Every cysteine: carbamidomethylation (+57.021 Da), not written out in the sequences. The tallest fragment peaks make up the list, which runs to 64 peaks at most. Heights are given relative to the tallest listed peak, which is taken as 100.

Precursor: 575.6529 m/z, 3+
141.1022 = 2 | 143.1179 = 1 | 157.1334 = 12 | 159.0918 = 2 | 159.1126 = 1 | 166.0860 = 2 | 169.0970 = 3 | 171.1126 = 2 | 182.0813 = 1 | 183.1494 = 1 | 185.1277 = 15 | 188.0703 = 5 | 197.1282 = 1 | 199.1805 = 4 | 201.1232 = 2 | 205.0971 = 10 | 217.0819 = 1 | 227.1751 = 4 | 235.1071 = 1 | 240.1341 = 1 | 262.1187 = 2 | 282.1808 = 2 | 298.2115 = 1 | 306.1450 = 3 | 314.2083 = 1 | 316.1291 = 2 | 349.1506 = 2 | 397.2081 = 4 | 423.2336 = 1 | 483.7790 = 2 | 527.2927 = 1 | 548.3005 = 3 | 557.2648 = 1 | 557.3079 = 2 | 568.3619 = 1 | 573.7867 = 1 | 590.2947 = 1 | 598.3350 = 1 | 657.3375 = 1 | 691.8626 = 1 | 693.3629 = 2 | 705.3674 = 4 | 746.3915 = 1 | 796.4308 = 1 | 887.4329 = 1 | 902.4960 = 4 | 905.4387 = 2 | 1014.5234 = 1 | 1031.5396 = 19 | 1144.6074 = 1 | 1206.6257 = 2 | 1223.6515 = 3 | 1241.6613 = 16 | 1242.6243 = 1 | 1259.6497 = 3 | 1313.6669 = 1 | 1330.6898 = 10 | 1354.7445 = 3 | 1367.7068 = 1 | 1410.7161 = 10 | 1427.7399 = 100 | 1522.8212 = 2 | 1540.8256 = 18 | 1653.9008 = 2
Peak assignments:
205.10  y1
590.29  y4
746.39  y5
902.50  y6
1031.54  y7
573.79  y8^2
1259.65  y9
1330.69  y10
1427.74  y11
1540.83  y12
1653.90  y13
185.13  b2
298.21  b3
316.13  y2-NH3
1242.62  y9-NH3
1313.67  y10-NH3
657.34  y10-NH3^2
1410.72  y11-NH3
705.37  y11-H2O^2
1522.82  y12-H2O
157.13  a2
141.10  int(PA-CO)
169.10  int(PA)
199.18  int(LI-CO)
227.18  int(LI)
282.18  int(IPA)
397.21  int(PALD)
159.09  imm. W
Peptide candidates:
- ALIPALDERRKEQW, 99%
PTMs: none
Elemental formula: C77H125N23O22
Error: -0.0 ppm
Bond coverage: 11 of 13
Peptide ends: one end was not made by the enzyme
Residues whose order the peaks leave open: K11-Q13

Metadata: Sample species: Caenorhabditis elegans. Conditions of this sample: strain: syp-4::ha(ie29); gfp::cosa-1(meIs8); genotype: HA-tagged SYP-4, GFP-tagged COSA-1; material: meiotic nuclei from germline; time: young adult (48 hours after L1); medium: peptone-enriched nematode growth medium with E. coli OP50; treatment: bait: anti-HA antibody (SYP-4::HA); extract: anti-HA immunoprecipitation, in-gel digestion. The proteins had been digested by chymotrypsin.